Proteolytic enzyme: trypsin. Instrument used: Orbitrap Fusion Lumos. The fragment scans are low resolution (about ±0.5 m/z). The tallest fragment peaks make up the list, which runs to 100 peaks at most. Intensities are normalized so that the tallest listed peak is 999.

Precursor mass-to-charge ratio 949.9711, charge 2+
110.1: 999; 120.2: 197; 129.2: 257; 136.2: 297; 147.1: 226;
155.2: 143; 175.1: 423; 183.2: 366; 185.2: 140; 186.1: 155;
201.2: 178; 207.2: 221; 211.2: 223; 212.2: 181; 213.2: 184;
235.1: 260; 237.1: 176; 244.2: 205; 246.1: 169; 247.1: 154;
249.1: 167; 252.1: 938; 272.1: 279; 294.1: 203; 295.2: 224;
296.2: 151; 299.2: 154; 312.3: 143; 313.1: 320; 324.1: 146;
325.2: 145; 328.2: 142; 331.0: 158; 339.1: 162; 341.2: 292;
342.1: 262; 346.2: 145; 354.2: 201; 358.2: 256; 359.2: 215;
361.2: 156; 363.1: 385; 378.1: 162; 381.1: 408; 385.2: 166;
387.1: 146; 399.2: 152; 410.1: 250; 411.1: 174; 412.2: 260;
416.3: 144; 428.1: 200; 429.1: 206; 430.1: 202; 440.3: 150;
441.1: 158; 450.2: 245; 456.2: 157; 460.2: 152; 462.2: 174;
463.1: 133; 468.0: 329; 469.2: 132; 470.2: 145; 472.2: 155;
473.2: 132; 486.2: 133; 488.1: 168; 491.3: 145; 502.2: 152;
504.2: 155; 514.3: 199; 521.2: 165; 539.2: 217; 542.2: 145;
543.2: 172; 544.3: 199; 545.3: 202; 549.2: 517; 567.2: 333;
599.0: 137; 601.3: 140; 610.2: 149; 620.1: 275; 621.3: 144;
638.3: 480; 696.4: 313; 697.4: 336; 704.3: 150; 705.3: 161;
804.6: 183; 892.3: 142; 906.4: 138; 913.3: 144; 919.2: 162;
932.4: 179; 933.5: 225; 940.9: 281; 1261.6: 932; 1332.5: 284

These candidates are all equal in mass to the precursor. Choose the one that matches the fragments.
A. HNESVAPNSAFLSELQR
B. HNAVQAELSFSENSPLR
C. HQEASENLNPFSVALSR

A; HNESVAPNSAFLSELQR.

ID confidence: 99%
Labelled peaks: 120.2 (immonium F), 175.1 (y1), 235.1 (b2-NH3), 252.1 (b2), 363.1 (b3-H2O), 381.1 (b3), 399.2 (y3-NH3), 416.3 (y3), 450.2 (b4-H2O), 468.0 (b4), 469.2 (b4 13C), 539.2 (a5), 545.3 (y4), 549.2 (b5-H2O), 567.2 (b5), 610.2 (a6), 620.1 (b6-H2O), 638.3 (b6), 892.3 (y7), 940.9 (precursor-H2O++), 1261.6 (y11), 1332.5 (y12)